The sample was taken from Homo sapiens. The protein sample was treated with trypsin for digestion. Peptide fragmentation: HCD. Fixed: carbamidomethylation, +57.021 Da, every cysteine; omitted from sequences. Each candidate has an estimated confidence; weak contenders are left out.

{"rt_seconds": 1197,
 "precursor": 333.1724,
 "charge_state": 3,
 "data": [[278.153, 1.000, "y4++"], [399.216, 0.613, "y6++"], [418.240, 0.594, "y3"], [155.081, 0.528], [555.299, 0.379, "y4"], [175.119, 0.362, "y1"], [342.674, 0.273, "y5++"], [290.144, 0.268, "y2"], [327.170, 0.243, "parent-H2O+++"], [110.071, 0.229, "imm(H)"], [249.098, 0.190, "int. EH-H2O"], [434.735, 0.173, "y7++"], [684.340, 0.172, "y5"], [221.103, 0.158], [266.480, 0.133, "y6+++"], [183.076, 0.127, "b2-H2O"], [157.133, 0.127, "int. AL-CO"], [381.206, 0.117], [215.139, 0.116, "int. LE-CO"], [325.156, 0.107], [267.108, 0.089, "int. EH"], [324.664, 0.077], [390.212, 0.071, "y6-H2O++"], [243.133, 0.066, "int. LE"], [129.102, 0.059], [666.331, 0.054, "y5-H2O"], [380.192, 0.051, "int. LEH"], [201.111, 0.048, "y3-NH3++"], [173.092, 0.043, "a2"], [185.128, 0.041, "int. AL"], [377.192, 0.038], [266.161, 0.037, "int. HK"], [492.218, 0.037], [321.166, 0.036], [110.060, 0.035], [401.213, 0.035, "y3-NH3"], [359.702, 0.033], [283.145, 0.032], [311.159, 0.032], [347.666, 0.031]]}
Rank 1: EALEHKDR
Probability: 99%
Mods: none; Formula: C41H68N14O15; Theoretical neutral mass: 996.4989 Da; Matched intensity: 81%; Bond coverage: 7 of 7; Source protein: Tropomodulin-3 (TMOD3, Q9NYL9); Location: 76-83; Observed mass: 996.495 Da